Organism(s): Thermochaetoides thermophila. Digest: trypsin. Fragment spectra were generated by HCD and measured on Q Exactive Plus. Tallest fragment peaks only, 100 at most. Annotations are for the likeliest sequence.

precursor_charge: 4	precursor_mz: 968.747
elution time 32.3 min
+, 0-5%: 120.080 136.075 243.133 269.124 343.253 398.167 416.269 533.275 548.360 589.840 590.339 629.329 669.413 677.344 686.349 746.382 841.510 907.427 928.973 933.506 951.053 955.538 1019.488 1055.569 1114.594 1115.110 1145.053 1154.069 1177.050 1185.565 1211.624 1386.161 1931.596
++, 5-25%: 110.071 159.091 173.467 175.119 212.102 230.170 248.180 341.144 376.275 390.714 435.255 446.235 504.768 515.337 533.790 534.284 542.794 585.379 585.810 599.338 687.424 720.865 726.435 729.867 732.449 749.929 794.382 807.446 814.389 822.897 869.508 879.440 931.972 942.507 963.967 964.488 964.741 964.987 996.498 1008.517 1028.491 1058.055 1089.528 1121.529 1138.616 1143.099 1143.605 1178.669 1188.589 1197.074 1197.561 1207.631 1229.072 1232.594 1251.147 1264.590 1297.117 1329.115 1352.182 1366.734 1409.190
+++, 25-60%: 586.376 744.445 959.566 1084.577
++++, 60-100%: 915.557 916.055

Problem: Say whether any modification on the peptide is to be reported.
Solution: Yes; a TMT 6/10/11-plex tag on the N-terminus and a TMT 6/10/11-plex tag on K20.

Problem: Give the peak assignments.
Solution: [(175.119, "y1 +R"), (746.382, "y8"), (1084.577, "y11 +PLQ"), (542.794, "y11(2+)"), (749.929, "y13(2+) +GK[+229.1629]"), (807.446, "y14(2+) +D"), (1008.517, "y17(2+) +WSE"), (1058.055, "y18(2+) +V"), (1114.594, "y19(2+) +L"), (1143.099, "y20(2+) +G"), (1207.631, "y21(2+) +E"), (1251.147, "y22(2+) +S"), (1409.190, "y25(2+) +DSN"), (343.253, "b1 +[+229.1629]-L"), (585.379, "b3 +LE"), (732.449, "b4 +F"), (869.508, "b5 +H"), (435.255, "b5(2+)"), (585.810, "b7(2+) +WD"), (629.329, "b8(2+) +S"), (686.349, "b9(2+) +N"), (729.867, "b10(2+) +S"), (794.382, "b11(2+) +E"), (822.897, "b12(2+) +G"), (879.440, "b13(2+) +L"), (928.973, "b14(2+) +V"), (533.790, "y11-18(2+)"), (534.284, "y11-17(2+)"), (677.344, "b9-18(2+)"), (720.865, "b10-18(2+)"), (814.389, "b12-17(2+)"), (1121.529, "b17-17(2+)"), (841.510, "a5"), (964.488, "precursor-17(4+)"), (110.071, "Imm-H"), (120.080, "Imm-F"), (159.091, "Imm-W"), (230.170, "tag ion"), (964.741, "precursor-17(4+)+i"), (964.987, "precursor-17(4+)+2i"), (1143.605, "y20(2+)+i")]

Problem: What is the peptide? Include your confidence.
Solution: [+229.1629]-LLEFHWDSNSEGLVWSEDGK[+229.1629]PLQGLTGGGER (99%)

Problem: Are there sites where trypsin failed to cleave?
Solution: Zero.